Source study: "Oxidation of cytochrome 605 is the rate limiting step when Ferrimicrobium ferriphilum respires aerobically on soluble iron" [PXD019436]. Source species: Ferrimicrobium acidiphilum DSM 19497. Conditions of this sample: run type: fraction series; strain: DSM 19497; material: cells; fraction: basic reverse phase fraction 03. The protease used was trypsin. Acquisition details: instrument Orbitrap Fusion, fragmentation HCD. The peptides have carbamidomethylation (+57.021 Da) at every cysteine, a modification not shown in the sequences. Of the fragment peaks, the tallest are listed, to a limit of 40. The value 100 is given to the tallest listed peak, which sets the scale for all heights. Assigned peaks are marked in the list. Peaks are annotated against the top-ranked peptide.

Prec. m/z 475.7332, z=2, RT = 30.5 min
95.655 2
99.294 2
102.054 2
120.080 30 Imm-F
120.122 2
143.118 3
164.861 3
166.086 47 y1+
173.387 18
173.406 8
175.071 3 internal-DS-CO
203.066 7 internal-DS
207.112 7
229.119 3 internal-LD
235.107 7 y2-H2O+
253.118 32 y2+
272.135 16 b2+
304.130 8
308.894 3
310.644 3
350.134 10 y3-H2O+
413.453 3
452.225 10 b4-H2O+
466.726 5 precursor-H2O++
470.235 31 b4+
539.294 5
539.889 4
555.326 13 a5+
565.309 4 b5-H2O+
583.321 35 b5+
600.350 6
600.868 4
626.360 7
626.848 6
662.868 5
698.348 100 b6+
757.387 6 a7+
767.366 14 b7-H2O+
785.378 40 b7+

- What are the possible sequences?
  RDPTLDSF
Chance of being right: 0.99
Competing matches: none in contention

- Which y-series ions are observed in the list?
  y1 and y2.

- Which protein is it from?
  6-phosphogluconate dehydrogenase, NADP(+)-dependent, decarboxylating (gndA, A0A0D8FRN7), residues 266 to 273.

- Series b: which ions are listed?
  b2, b4, b5, b6 and b7.